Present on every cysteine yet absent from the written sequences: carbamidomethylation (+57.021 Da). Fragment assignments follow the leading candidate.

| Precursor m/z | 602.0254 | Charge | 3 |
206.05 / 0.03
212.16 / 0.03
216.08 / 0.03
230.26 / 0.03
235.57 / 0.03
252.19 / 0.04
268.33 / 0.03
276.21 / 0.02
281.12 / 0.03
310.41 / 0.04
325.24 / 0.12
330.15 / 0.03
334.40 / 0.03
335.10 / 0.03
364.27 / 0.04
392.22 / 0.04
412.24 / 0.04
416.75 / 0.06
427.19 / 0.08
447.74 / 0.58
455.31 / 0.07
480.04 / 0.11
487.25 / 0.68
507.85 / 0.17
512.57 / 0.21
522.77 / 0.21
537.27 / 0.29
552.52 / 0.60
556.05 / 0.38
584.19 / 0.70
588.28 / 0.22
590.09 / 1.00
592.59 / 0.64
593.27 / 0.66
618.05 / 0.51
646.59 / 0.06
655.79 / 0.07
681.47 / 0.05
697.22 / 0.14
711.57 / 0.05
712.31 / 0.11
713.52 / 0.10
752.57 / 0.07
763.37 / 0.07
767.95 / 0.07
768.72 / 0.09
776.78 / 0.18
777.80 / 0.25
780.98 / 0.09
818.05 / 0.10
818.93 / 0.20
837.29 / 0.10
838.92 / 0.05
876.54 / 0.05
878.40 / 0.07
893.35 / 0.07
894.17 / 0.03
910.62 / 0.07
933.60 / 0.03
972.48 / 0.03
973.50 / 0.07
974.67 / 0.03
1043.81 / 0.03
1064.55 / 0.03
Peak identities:
m/z 252.19: y2
m/z 910.62: y8
m/z 325.24: b2
m/z 276.21: b4²⁺
m/z 447.74: b7²⁺
m/z 618.05: b10²⁺
m/z 646.59: b11²⁺
m/z 712.31: b12²⁺
m/z 776.78: b13²⁺
m/z 364.27: y3-NH3
m/z 876.54: b7-H2O
m/z 487.25: b8-H2O²⁺
m/z 818.93: b14-NH3²⁺ or b14-H2O²⁺
Sequences that fit:
  R[Label:13C(6)]R[Label:13C(6)]PENPK[Label:2H(4)]PQDGK[Label:2H(4)]ETK[Label:2H(4)] | 98%
Modified residues: a heavy SILAC label on R1, a heavy SILAC label on R2, a SILAC label on K7, a SILAC label on K12 and a SILAC label on K15
Calculated mass: 1803.0543 Da
Explained intensity: 26%
Bond coverage: 7 of 14
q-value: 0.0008
From protein: Y-box-binding protein 1 (YBX1, P67809)
Neutral mass: 1803.054 Da
Residues whose order the peaks leave open: P3-E4, N5-K7, P8-D10, T14-K15

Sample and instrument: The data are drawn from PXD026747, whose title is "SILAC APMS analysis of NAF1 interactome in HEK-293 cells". Sample: Homo sapiens. Sample details: strain: Flp-In T-REx 293; material: cells; time: 3 h induction. enzyme=trypsin. Acquired on LTQ Orbitrap Elite. Fragments were measured at unit resolution, so match them within 0.5 m/z.